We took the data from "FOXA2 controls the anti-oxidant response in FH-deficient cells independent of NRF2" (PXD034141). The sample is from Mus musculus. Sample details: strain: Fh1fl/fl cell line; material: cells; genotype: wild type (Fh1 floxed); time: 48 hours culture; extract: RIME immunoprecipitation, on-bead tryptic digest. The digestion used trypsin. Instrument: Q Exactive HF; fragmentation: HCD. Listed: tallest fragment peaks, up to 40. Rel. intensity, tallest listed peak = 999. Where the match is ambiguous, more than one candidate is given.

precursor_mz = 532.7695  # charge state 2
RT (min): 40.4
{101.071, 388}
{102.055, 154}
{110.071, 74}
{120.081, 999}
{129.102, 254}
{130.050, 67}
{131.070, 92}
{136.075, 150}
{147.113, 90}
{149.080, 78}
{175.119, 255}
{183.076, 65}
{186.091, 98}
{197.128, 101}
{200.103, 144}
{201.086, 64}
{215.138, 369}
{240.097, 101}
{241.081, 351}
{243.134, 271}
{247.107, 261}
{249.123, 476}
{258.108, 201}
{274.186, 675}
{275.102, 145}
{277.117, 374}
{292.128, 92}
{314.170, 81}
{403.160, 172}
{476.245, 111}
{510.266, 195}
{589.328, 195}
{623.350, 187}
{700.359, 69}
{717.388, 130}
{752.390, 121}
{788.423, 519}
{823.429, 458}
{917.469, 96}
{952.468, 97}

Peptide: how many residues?
9 residues in total.

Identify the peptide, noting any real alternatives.
* FEAQLSDVR (almost certain, 99%)

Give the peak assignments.
120.08: imm. F; 274.19: y2+; 788.42: y7+; 249.12: a2+; 101.07: imm. Q; 277.12: b2+; 175.12: y1+; 589.33: y5+; 102.06: imm. E; 200.10: int(AQ); 717.39: y6+; 476.25: y4+; 917.47: y8+; 700.36: y6-NH3+; 183.08: int(EA-H2O); 201.09: int(EA)

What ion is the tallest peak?
The signal at m/z 120.081 corresponds to imm. F, namely the immonium ion of phenylalanine.

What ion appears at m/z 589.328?
m/z 589.328 is y5+: the last 5 residues (LSDVR), charge 1+.

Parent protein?
Keratin, type I cytoskeletal 19 (Krt19, P19001), residues 348 to 356.